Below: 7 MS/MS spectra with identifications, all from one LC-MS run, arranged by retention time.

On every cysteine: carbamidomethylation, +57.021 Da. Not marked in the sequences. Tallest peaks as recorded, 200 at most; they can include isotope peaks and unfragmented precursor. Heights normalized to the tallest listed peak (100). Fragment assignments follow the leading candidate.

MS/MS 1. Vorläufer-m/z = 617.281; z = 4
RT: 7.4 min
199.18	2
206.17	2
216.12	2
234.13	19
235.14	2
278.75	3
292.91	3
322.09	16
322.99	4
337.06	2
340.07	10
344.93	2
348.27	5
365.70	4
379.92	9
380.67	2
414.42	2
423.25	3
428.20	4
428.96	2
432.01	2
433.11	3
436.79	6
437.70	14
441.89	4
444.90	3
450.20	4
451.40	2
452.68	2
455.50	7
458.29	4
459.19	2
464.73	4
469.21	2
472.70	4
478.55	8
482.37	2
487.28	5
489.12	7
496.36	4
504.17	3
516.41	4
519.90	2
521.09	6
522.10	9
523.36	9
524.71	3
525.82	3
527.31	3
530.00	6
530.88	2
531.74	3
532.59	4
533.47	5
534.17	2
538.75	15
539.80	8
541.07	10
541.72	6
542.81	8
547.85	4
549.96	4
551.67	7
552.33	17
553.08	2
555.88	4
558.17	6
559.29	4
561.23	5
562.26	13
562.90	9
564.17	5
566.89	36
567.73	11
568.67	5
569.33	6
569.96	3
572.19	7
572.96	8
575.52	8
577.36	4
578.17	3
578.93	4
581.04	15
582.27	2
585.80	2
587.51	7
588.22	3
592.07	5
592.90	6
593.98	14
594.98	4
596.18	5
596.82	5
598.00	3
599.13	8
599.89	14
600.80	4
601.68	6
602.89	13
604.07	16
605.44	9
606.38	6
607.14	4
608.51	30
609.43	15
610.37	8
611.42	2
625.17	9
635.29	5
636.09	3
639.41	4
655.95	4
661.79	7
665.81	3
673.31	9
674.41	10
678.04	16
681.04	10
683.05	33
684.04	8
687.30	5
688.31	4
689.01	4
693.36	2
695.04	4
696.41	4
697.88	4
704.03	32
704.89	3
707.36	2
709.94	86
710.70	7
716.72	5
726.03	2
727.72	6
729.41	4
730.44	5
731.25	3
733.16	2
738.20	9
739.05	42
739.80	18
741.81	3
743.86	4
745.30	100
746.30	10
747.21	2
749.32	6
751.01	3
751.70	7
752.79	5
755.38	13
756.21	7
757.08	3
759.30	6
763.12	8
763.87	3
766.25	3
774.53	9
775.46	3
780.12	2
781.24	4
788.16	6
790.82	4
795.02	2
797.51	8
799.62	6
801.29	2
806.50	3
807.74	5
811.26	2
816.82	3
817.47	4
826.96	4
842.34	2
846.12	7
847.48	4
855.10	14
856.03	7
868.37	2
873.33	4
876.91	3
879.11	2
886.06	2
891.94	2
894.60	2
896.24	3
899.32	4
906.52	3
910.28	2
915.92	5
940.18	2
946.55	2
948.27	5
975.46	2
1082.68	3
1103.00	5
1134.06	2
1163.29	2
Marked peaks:
ion	m/z
y2	234.13
b3-H2O	322.09
b3	340.07
b7++	379.92
y4	450.20
b5	534.17
b16+++	593.98
b18+++	673.31
y12++	683.05
y19+++	709.94
b20+++	745.30
y15++	855.10
b8	873.33
Sequence: SDHPPSHDTQPGEHQKTHTDSK
Est. probability: 99%

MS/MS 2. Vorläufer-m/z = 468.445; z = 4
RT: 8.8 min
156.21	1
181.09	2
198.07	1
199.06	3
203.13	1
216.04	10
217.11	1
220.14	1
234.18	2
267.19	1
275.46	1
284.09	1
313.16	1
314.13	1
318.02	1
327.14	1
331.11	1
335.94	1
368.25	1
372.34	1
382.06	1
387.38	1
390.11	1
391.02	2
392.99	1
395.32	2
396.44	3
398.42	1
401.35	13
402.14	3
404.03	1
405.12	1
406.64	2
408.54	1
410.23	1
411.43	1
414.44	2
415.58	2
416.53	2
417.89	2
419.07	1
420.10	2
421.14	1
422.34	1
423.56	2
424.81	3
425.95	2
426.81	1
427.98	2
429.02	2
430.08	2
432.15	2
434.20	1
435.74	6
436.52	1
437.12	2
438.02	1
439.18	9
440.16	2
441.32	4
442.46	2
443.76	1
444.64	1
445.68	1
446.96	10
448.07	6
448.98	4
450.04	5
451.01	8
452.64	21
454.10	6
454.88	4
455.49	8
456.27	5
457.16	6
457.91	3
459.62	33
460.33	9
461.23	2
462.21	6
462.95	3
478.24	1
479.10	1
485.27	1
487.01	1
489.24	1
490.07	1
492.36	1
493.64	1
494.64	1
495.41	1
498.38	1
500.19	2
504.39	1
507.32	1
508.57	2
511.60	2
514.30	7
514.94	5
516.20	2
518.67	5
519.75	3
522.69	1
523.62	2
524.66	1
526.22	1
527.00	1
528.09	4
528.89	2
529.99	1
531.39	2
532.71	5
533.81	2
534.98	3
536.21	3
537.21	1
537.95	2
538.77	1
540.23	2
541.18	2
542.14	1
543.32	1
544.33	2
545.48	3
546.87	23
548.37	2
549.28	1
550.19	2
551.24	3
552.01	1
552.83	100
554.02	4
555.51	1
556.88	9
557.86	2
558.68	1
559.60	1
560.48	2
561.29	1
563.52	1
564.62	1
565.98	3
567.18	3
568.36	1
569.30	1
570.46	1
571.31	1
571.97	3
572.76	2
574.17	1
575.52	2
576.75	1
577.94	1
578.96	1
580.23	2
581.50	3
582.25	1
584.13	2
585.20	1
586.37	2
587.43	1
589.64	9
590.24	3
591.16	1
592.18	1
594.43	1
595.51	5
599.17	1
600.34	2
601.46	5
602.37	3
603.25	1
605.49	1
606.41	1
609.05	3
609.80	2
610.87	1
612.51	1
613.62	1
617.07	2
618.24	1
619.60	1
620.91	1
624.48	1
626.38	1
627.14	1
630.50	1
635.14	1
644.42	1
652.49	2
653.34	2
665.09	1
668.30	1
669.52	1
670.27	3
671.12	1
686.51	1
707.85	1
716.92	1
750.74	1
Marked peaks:
ion	m/z
b2	216.04
y11+++	401.35
y4	439.18
y4 M+1	440.16
y12+++	446.96
y10++	552.83
b6	670.27
b6 M+1	671.12
Sequence: SQDSDHPPSHDTQPGEH
Est. probability: 99%

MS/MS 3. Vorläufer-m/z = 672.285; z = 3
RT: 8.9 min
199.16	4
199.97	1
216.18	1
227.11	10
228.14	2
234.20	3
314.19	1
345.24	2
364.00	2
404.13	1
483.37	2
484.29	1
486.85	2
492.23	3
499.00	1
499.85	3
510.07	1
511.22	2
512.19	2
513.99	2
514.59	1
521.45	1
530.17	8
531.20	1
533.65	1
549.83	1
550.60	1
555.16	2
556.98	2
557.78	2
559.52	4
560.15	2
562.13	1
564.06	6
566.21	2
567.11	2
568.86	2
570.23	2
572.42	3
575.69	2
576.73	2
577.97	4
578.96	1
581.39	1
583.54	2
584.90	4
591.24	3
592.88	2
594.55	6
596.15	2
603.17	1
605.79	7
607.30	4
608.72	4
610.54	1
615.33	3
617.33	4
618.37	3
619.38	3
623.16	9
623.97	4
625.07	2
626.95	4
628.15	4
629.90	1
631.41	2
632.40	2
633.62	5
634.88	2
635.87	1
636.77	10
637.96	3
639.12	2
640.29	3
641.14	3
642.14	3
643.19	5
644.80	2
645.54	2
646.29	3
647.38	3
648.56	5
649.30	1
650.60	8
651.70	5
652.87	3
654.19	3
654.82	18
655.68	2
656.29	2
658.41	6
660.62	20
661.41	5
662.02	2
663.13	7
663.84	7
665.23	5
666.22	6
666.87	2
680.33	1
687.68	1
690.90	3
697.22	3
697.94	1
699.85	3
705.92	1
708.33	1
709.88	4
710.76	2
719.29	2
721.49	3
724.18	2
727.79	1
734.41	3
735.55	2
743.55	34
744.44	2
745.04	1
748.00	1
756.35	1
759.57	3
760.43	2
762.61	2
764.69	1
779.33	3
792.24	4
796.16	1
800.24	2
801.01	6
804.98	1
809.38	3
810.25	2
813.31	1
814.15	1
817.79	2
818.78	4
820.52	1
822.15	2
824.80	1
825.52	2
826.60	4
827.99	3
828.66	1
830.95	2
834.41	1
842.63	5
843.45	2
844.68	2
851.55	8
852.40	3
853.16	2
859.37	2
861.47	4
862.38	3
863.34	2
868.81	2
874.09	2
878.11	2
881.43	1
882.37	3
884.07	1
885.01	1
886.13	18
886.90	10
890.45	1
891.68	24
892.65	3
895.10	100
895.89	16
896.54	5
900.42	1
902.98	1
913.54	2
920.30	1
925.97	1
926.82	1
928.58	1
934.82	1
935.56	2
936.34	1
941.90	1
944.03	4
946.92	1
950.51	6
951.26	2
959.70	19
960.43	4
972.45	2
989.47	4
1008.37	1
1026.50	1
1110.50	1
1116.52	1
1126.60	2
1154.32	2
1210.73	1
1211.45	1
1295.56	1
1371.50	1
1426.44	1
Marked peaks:
ion	m/z
b2	227.11
y2	234.20
y4	492.23
b5	530.17
b5 M+1	531.20
b6	617.33
y5	623.16
y5 M+1	623.97
y13++	743.55
y7	861.47
y16-H2O++	886.13
b16++	891.68
y16++	895.10
y17++	959.70
y8	989.47
Sequence: PESTDSGNTHQTHMEESK
Est. probability: 99%

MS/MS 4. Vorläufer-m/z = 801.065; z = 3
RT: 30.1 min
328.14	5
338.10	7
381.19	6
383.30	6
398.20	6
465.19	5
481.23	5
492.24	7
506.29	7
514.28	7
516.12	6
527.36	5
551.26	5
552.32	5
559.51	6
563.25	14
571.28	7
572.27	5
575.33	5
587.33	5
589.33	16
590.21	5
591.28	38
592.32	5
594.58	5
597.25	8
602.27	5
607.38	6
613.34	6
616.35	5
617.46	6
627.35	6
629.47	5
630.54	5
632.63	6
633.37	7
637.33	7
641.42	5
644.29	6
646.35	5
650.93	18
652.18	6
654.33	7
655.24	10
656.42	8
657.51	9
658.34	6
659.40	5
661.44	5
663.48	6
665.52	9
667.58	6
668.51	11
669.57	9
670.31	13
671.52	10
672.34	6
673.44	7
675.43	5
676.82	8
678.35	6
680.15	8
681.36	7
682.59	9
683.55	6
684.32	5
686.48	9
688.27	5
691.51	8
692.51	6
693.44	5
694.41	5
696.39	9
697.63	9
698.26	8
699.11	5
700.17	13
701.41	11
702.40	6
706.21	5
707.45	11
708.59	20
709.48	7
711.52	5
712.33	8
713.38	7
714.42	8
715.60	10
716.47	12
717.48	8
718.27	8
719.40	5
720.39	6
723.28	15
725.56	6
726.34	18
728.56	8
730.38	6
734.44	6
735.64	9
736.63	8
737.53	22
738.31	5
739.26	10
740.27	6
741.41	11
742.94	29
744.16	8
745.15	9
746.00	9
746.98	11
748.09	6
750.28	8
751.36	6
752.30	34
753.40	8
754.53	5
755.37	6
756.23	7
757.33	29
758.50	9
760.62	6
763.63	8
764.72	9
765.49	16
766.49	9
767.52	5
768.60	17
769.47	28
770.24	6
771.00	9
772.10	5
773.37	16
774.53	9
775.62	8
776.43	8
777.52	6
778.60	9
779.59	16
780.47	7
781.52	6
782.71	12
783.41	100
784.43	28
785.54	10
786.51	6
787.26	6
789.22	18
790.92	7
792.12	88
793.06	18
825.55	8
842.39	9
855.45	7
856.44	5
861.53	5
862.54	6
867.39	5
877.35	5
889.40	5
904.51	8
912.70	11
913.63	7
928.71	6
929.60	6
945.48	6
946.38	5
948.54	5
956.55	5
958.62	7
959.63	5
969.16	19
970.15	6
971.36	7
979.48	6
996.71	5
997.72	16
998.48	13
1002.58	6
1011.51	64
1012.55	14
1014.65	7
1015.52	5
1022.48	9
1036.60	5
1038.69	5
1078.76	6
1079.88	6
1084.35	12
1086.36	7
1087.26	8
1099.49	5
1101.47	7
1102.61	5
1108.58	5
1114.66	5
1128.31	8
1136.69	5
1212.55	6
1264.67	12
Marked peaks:
ion	m/z
y4	465.19
b12++	650.93
b13++	707.45
y7	752.30
y7 M+1	753.40
y14++	783.41
b15++	825.55
y8	889.40
b17++	904.51
y17++	912.70
b9	948.54
b18++	969.16
b19++	997.72
y20++	1084.35
y10	1101.47
y10 M+1	1102.61
Sequence: SFSQKGSLISHQLVHTGEGPYE
Est. probability: 99%

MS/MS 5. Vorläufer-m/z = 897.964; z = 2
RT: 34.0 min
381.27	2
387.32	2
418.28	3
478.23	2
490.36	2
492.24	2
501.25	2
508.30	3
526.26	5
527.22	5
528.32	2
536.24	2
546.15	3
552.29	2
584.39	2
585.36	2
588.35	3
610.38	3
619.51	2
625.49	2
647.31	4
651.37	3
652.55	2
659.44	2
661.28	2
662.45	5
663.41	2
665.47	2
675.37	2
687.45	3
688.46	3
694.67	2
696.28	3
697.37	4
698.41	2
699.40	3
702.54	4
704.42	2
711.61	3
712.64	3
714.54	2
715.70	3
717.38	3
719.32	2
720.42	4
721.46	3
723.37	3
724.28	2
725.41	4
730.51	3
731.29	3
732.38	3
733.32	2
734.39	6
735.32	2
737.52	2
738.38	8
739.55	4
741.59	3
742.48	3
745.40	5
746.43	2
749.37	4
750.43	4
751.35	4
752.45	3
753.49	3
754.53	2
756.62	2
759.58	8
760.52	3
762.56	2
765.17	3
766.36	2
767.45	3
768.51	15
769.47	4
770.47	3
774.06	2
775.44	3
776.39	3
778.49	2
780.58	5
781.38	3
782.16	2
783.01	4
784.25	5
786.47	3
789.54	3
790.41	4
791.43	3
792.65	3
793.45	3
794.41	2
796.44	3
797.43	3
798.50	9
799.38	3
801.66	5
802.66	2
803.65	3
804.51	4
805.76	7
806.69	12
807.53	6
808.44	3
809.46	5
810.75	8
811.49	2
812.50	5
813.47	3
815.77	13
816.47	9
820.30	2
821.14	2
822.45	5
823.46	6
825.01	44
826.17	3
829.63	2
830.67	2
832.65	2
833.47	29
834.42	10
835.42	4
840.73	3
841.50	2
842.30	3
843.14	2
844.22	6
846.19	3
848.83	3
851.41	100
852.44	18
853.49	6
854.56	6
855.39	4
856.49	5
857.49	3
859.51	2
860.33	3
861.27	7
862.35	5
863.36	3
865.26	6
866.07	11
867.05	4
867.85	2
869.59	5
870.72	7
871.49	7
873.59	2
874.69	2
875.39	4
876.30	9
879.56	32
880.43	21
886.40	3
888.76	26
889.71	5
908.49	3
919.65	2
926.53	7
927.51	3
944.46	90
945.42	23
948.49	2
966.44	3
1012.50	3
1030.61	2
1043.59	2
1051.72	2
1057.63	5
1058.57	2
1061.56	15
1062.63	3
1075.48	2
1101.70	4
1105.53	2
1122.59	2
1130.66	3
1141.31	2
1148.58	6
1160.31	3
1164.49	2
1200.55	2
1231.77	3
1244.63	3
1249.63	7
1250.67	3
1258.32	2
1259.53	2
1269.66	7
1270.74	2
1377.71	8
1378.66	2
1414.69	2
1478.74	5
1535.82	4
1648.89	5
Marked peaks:
ion	m/z
y4	418.28
b5-H2O	508.30
b5	526.26
y6	647.31
y7-NH3	717.38
y7	734.39
y7 M+1	735.32
b7	738.38
b7 M+1	739.55
b15++	768.51
b16++	825.01
b8-H2O	833.47
b8-H2O M+1	834.42
b8	851.41
b8 M+1	852.44
precursor-H2O++	888.76
y9-H2O	926.53
y9	944.46
y9 M+1	945.42
b9	948.49
b10-H2O	1043.59
y10	1057.63
y10 M+1	1058.57
b10	1061.56
b10 M+1	1062.63
b11	1148.58
b12	1249.63
b12 M+1	1250.67
y12	1269.66
y12 M+1	1270.74
b13	1377.71
b13 M+1	1378.66
b14	1478.74
b15	1535.82
b16	1648.89
Sequence: ISHTSPDIPLSTQTGIQ
Est. probability: 99%

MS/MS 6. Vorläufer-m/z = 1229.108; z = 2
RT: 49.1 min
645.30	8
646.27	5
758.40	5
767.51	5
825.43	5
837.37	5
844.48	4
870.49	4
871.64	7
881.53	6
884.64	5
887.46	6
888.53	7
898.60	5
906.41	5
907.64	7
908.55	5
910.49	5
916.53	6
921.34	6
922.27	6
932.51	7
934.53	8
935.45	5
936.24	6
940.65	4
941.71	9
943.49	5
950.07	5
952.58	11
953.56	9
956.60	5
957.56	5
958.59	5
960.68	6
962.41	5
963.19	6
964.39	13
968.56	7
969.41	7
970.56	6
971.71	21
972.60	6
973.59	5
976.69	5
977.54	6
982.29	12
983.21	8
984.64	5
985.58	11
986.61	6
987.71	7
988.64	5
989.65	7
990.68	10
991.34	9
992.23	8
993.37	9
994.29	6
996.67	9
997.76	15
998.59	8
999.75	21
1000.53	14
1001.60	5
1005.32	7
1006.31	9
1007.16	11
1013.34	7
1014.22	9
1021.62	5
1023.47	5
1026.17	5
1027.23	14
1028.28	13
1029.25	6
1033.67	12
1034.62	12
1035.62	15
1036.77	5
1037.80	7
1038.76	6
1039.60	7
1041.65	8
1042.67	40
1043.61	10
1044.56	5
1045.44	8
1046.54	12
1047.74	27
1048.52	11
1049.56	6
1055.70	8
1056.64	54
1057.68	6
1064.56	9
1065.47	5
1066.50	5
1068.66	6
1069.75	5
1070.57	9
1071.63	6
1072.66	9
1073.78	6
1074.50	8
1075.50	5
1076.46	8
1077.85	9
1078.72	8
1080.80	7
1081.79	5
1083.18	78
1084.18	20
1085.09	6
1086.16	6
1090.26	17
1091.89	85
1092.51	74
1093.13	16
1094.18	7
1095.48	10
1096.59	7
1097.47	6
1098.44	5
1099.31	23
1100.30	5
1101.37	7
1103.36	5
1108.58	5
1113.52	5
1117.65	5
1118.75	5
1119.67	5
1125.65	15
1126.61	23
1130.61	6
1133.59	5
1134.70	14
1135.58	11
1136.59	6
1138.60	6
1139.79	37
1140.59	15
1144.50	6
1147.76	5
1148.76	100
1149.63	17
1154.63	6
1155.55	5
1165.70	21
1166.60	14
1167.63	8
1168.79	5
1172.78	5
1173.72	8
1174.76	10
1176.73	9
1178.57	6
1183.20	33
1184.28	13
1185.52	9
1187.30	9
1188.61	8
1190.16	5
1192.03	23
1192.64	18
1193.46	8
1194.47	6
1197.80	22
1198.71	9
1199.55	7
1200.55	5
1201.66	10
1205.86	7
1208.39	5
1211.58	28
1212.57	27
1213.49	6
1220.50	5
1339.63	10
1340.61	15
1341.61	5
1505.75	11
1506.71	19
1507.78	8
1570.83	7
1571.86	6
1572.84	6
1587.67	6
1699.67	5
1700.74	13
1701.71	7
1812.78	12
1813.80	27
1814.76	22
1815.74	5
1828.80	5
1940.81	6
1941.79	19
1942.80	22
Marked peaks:
ion	m/z
y7	645.30
y8	758.40
b7	767.51
y9	871.64
b9	881.53
b10-H2O	964.39
b10	982.29
b10 M+1	983.21
b21++	1091.89
y21-H2O++	1092.51
b11	1095.48
b11 M+1	1096.59
b13	1339.63
b16	1699.67
b17	1812.78
Sequence: VGVCTLHGGTLEDSCLLQGLAISG
Est. probability: 85%

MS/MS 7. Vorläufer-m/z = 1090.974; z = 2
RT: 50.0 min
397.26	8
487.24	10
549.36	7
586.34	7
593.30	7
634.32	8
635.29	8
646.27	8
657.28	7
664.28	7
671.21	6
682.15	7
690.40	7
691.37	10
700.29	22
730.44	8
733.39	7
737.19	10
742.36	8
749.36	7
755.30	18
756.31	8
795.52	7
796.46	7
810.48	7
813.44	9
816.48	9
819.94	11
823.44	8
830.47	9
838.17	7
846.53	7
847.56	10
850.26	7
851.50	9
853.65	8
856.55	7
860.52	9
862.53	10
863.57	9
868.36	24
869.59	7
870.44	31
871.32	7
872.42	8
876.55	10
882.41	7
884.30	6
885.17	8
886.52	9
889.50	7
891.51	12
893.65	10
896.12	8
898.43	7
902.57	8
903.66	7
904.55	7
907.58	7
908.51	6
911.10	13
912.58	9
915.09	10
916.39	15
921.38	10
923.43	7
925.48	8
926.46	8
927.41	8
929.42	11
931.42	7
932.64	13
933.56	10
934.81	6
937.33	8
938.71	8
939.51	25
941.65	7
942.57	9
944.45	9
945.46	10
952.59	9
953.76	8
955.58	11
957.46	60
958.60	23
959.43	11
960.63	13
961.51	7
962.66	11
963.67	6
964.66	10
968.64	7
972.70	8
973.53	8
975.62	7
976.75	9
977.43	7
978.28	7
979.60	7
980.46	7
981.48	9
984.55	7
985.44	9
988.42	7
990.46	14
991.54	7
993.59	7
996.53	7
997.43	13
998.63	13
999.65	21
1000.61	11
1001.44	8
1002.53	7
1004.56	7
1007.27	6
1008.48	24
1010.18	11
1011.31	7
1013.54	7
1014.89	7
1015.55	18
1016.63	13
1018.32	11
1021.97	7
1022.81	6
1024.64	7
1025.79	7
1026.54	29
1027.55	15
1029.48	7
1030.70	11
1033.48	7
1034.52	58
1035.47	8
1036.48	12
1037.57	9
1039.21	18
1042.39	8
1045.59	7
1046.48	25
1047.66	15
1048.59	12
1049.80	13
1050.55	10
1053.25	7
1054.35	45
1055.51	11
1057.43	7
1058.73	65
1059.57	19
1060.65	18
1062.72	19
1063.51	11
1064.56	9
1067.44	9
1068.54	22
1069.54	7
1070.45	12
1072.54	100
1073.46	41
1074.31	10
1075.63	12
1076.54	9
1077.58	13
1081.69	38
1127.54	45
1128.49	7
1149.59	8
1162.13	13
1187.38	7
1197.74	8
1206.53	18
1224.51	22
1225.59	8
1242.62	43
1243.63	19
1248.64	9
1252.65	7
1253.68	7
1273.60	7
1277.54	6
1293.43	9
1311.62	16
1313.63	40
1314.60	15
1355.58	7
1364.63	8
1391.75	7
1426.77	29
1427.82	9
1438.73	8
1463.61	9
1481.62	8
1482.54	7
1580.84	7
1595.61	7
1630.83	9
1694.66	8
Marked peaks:
ion	m/z
y4	487.24
y5	586.34
y6	700.29
b6-H2O	737.19
b6	755.30
b6 M+1	756.31
y7-NH3	796.46
y7	813.44
b7-H2O	850.26
b7	868.36
y8	870.44
y8 M+1	871.32
b8-H2O	921.38
y9	957.46
y9 M+1	958.60
b9	1054.35
b9 M+1	1055.51
y10	1070.45
precursor-H2O++	1081.69
y11	1127.54
y11 M+1	1128.49
b11	1224.51
y12	1242.62
y12 M+1	1243.63
b12-H2O	1293.43
y13	1313.63
y13 M+1	1314.60
y14	1426.77
y14 M+1	1427.82
b14-H2O	1463.61
b14	1481.62
b14 M+1	1482.54
b15	1595.61
y16	1630.83
b16	1694.66
Sequence: CDDCGFLADGLSGLNVHIAM(ox)
Est. probability: 99%

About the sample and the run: Instrument = Orbitrap Fusion ETD; fragmentation = CID. Fragment m/z values are accurate only to about 0.5. Source: synthetic peptides.